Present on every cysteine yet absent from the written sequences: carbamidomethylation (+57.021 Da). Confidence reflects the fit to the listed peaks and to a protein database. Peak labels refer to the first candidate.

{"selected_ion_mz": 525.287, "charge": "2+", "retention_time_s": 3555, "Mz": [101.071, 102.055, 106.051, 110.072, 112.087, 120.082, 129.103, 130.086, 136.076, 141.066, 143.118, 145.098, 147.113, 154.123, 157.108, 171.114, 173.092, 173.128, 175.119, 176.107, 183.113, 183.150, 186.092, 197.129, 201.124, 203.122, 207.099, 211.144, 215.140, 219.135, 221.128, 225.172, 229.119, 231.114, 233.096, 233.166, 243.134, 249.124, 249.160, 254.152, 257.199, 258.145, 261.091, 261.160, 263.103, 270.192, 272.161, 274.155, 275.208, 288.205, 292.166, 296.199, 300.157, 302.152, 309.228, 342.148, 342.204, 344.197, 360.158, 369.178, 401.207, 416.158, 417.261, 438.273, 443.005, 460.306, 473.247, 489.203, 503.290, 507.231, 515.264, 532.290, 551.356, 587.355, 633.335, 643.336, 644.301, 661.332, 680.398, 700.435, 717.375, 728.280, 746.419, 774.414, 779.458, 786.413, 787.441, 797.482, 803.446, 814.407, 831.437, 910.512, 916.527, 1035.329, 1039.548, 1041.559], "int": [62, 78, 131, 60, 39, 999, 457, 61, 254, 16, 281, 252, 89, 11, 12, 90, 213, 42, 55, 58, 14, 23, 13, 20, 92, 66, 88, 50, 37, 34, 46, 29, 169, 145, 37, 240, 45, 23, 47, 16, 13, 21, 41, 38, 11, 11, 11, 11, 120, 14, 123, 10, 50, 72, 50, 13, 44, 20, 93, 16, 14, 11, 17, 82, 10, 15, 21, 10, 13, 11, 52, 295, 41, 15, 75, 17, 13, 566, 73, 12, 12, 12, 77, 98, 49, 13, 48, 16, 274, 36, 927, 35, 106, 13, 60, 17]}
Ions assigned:
m/z 102.055: Imm-E
m/z 106.051: y1
m/z 112.087: Imm-R-NH3
m/z 120.082: Imm-F
m/z 201.124: y2-H2O
m/z 219.135: y2
m/z 258.145: y3-H2O
m/z 270.192: b2
m/z 300.157: ELG internal
m/z 417.261: b3
m/z 515.264: b4-NH3
m/z 532.290: b4
m/z 633.335: a5
m/z 644.301: b5-NH3
m/z 661.332: b5
m/z 746.419: a6
m/z 774.414: b6
m/z 803.446: a7
m/z 814.407: b7-NH3
m/z 831.437: b7
Candidates, best first:
#1 RLFDELGIS, near certain, 99%
Modifications: none; Elemental formula: C47H76N12O15; Share of listed intensity explained: 46%; Bonds covered: 7 of 8; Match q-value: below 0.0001; Protein: Uncharacterized protein (FUT82_10830, A0A0B7GVH1); Position in protein: 684-692
Further peaks fit a co-eluting peptide: LFTAVEMVELYKK (3+, m/z 524.29): y1 147.113, b2 261.160, y2 275.208, y3 438.273, y4 551.356, y5 680.398, y7 910.512, y8 1039.548

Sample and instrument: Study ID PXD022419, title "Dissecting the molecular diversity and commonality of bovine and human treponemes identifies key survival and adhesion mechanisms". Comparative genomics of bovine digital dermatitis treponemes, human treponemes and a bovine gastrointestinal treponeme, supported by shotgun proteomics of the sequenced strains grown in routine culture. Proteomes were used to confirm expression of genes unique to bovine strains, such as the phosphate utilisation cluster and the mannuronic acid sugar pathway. Sample conditions: material: cell pellet. Cleavage enzyme: trypsin. Tandem mass spectra were obtained on Q Exactive.